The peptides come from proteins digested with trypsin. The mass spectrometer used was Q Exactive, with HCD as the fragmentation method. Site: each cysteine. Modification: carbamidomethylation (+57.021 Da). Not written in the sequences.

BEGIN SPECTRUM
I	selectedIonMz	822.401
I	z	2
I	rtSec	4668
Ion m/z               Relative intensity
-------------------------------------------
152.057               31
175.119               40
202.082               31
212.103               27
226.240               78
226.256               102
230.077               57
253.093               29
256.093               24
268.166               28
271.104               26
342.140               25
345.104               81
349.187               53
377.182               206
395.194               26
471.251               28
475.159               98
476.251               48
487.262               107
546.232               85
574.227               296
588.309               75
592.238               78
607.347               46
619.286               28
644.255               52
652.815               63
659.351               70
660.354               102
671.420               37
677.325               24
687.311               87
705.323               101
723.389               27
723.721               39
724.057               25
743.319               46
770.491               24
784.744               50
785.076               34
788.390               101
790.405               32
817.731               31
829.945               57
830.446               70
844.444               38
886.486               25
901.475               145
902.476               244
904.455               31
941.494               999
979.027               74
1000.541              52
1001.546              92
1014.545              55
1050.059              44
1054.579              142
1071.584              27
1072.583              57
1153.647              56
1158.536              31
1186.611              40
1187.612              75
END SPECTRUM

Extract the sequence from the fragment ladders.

The precursor m/z of 822.401 at charge 2+ translates to a neutral mass of 1642.787 Da.

From a start of water plus a proton (19.018), the y ions read from the C-terminal end:
y1 175.119: +156.101 = R
y? 487.262: +312.143 = a gap, left open
y? 588.309: +101.047 = T
y? 659.351: +71.042 = A
y? 788.390: +129.039 = E
y? 901.475: +113.085 = L/I
y? 1000.541: +99.066 = V
y? 1071.584: +71.043 = A
y? 1186.611: +115.027 = D
Last y -> MH+ (whole peptide): 457.18 = a gap, left open

b series read N-terminus first; origin at a proton (1.007):
b2 230.077: +229.070 = a gap (could be D + N, in either order)
b3 345.104: +115.027 = D
b? 644.255: +299.151 = a gap (could be L/I + W, in either order)
b? 743.319: +99.064 = V

The complement of y 1186.611 lies 113.09 from b 345.104: L/I

So far the sequence reads [gap 229.070]DLDAVLEAT[gap 312.143]R, with masses in place of the unread parts. Leu and Ile weigh the same, so both are written L.

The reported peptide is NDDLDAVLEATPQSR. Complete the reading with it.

Gap 229.070 -> ND (229.070)
Gap 312.143 -> PQS (312.143)
Whole peptide: calculated 1642.780 Da, measured 1642.787.

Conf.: 99%
Annotated peaks: 901.475 is y8 | 487.262 is y4 | 788.390 is y7 | 345.104 is b3 | 588.309 is y5 | 659.351 is y6 | 230.077 is b2 | 1000.541 is y9 | 644.255 is b6 | 743.319 is b7 | 1186.611 is y11 | 175.119 is y1 | 202.082 is a2 | 1071.584 is y10